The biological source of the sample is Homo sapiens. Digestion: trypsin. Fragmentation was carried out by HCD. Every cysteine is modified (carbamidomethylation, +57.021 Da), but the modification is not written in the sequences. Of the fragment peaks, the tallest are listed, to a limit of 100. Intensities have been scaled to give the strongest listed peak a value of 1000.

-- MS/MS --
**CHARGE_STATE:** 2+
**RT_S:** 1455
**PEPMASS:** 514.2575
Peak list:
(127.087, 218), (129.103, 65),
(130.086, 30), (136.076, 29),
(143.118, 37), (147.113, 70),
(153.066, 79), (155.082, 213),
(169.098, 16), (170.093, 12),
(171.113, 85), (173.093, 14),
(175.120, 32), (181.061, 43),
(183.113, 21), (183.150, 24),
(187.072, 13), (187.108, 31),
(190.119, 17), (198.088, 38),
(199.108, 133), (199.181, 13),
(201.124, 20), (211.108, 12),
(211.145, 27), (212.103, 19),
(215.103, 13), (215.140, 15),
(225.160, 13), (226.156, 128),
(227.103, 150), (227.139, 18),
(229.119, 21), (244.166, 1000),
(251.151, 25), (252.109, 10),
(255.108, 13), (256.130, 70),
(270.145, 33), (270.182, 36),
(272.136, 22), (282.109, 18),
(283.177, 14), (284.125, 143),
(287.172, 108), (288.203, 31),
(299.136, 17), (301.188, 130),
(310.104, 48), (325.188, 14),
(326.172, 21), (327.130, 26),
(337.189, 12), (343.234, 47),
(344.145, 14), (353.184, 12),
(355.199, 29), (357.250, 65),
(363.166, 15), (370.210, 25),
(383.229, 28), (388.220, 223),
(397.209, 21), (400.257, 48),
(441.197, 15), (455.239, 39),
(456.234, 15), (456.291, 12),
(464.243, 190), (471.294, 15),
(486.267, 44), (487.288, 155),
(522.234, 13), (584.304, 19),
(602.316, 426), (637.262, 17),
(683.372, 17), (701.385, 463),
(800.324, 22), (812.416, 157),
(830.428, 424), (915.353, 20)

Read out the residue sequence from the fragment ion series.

For precursor m/z 514.2575 and charge 2+: neutral mass 1026.500 Da.

y series, C-terminal end first, starting from the mass of water plus a proton (19.018):
y1 147.113: +128.095 = K
y2 244.166: +97.053 = P
y3 301.188: +57.022 = G
y4 388.220: +87.032 = S
y5 487.288: +99.068 = V
y6 602.316: +115.028 = D
y7 701.385: +99.069 = V
y8 830.428: +129.043 = E
The whole peptide (MH+) lies 197.08 above the last y ion, matching a gap (residues unknown)

b series read N-terminus first; origin at a proton (1.007):
b 198.088: +197.081 = a gap (residues unknown)
b 327.130: +129.042 = E

The steps fix {197.081}EVDVSGPK, where a mass stands for residues that they leave open.

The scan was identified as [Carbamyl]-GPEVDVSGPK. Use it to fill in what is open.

197.081 Da is [Carbamyl]-GP, whose residues add up to 197.080.
Its calculated mass is 1026.498 Da, and the precursor gives 1026.500.

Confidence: secure
Fragment ions: int GP-CO 127.087, y1-H2O 129.103, y1-NH3 130.086, y1 147.113, int GP 155.082, int VS-H2O 169.098, a2 170.093, int VS 187.108, b2 198.088, int PE-CO 199.108, int EV-CO 201.124, int EV-H2O 211.108, int VD 215.103, y2-H2O 226.156, int PE 227.103, y2-NH3 227.139, int EV 229.119, y2 244.166, y3-H2O 283.177, a3 299.136, y3 301.188, int PEV 326.172, b3 327.130, int EVD 344.145, y4-H2O 370.210, y4 388.220, int PEVD 441.197, y9-H2O²⁺ 455.239, y9²⁺ 464.243, y5 487.288, y6-H2O 584.304, y6 602.316, y7-H2O 683.372, y7 701.385, y8-H2O 812.416, y8 830.428